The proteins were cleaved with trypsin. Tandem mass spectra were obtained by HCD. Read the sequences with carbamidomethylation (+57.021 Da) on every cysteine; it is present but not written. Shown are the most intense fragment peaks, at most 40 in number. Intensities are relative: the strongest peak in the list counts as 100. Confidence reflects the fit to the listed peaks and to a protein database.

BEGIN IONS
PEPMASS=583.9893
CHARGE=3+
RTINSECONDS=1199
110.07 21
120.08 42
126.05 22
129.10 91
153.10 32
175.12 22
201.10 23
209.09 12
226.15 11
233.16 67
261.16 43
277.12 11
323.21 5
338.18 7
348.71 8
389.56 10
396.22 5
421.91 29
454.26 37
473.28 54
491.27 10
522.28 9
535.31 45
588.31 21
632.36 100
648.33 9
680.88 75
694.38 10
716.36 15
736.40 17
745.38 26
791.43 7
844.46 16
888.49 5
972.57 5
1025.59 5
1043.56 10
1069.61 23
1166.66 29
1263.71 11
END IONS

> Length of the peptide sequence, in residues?
Length: 16 residues.

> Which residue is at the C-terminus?
Arginine (R).

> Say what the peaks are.
175.12 = y1 +R; 473.28 = y5; 588.31 = y6 +N(+0.98); 716.36 = y7 +Q; 844.46 = y8 +K; 1069.61 = y10 +PK; 535.31 = y10²⁺; 1166.66 = y11 +P; 1263.71 = y12 +P; 632.36 = y12²⁺; 680.88 = y13²⁺ +P; 454.26 = y13³⁺; 261.16 = b2 +IF; 736.40 = y14-H2O²⁺; 888.49 = b8-H2O; 233.16 = a2; 226.15 = PK internal; 277.12 = FE internal; 323.21 = PPK internal; 694.38 = PPKKQN(+0.98) internal; 120.08 = F immonium

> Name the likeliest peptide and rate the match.
IFEPPPPKKQN(+0.98)GAIGR
ID confidence: near certain